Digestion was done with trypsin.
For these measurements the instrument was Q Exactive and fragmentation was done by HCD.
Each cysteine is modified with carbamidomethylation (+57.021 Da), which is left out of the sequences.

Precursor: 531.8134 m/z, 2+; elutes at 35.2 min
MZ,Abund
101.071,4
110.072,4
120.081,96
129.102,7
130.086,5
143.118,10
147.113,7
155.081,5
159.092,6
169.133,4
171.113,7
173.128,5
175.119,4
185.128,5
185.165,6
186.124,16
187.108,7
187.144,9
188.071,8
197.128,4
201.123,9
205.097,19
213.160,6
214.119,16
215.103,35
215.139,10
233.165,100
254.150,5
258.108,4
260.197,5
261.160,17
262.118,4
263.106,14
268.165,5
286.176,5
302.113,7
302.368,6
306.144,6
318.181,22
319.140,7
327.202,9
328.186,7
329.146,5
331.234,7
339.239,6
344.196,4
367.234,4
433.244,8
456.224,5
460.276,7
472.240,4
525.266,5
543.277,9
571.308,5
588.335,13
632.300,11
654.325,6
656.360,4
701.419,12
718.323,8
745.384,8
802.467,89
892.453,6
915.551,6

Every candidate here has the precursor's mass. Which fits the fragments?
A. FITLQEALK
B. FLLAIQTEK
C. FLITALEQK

FITLQEALK, listed as A. The matched b and y ions number 9 for A, 4 for B and 5 for C.

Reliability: almost certain
Assigned peaks:
101.07 Imm-Q
120.08 Imm-F
129.10 y(1)-H2O
130.09 y(1)-NH3
147.11 y(1)
185.13 int(AL)
187.14 int(IT-CO)
197.13 int(IT-H2O)
215.14 int(IT)
233.17 a(2)
258.11 int(QE)
260.20 y(2)
261.16 b(2)
329.15 int(QEA)
331.23 y(3)
344.20 b(3)-H2O
460.28 y(4)
472.24 int(TLQE)
571.31 y(5)-NH3
588.34 y(5)
701.42 y(6)
802.47 y(7)
915.55 y(8)